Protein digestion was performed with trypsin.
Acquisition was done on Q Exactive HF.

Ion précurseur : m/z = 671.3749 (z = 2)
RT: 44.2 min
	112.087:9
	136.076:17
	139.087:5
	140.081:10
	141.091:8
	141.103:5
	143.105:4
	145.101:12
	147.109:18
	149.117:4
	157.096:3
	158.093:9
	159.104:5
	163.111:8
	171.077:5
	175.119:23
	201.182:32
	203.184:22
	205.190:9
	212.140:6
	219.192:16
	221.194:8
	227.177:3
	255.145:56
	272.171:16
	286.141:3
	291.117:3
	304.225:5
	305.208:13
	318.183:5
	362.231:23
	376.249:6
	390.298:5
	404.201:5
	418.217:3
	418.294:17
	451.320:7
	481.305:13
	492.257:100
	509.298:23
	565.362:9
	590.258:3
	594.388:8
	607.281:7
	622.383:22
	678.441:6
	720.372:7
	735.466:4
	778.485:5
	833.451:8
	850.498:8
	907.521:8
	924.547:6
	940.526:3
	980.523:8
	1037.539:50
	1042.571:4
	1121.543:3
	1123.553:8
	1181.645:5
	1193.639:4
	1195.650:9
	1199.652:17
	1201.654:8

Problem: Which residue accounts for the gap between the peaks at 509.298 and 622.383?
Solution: Between the peaks lies a gap of 113.085, matching leucine or isoleucine (L/I), for which the residue mass is 113.084.

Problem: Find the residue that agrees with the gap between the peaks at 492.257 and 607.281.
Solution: Delta = 115.024; match: aspartate (D) (residue mass 115.027).

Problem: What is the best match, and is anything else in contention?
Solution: {"[iTRAQ8plex]-GFLIDGYPR": "near certain"}

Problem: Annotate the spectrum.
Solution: 492.257 -> y4; 255.145 -> y2-NH3; 362.231 -> b1; 509.298 -> b2; 175.119 -> y1; 622.383 -> b3; 136.076 -> imm Y; 272.171 -> y2; 481.305 -> a2; 112.087 -> imm R-NH3; 158.093 -> y1-NH3; 850.498 -> b5; 907.521 -> b6; 594.388 -> a3; 833.451 -> y7; 980.523 -> y8; 607.281 -> y5; 720.372 -> y6; 735.466 -> b4; 227.177 -> internal LI; 418.217 -> y3-NH3; 286.141 -> internal IDG; 590.258 -> y5-NH3

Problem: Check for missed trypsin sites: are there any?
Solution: It has none.

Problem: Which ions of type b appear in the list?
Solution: b1, b2, b3, b4, b5 and b6.

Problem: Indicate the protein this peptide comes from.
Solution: Adenylate kinase isoenzyme 5 (AK5, A0A8C2NXP4), residues 457 to 465; number of other genes with the same peptide: 2.

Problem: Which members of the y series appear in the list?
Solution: y1, y2, y4, y5, y6, y7 and y8.